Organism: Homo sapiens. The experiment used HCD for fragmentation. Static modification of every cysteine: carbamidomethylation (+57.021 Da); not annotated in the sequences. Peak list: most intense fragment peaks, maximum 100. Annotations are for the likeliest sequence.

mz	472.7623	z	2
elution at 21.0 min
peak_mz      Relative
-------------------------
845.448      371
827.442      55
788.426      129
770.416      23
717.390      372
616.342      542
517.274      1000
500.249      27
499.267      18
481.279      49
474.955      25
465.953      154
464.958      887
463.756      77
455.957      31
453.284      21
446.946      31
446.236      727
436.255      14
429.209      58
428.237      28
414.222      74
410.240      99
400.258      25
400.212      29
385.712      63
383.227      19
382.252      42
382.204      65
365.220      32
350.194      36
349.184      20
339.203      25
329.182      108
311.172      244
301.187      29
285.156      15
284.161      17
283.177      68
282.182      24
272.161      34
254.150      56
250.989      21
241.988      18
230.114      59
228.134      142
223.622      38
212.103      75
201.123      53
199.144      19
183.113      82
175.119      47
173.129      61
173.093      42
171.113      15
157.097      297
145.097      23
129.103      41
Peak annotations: 129.103 -> a2+; 145.097 -> int(AT-CO); 157.097 -> b2+; 171.113 -> int(VA); 173.093 -> int(AT); 173.129 -> int(TV-CO); 175.119 -> y1+; 183.113 -> int(TV-H2O); 201.123 -> int(TV); 212.103 -> int(GAT-H2O); 228.134 -> b3+; 230.114 -> int(GAT); 254.150 -> int(ATV-H2O); 272.161 -> int(ATV); 301.187 -> a4+; 311.172 -> b4-H2O+; 329.182 -> b4+; 349.184 -> y3+; 350.194 -> y7-H2O++; 385.712 -> y8-H2O++; 410.240 -> b5-H2O+; 414.222 -> y9-H2O++; 429.209 -> y4-NH3+; 446.236 -> y4+; 463.756 -> parent-H2O++; 481.279 -> b6-H2O+; 499.267 -> y5-H2O+; 500.249 -> y5-NH3+; 517.274 -> y5+; 616.342 -> y6+; 717.390 -> y7+; 788.426 -> y8+; 827.442 -> y9-H2O+; 845.448 -> y9+
Candidate sequences:
* VGATVAPSSR (99%)
Monoisotopic mass: 943.5087 Da; Mass error: +1.4 ppm; Backbone bonds with an ion: 8 of 9; Protein match: Plasma serine protease inhibitor (SERPINA5, P05154); Location: 36-45; Taxon: Homo sapiens; Order taken from the database: none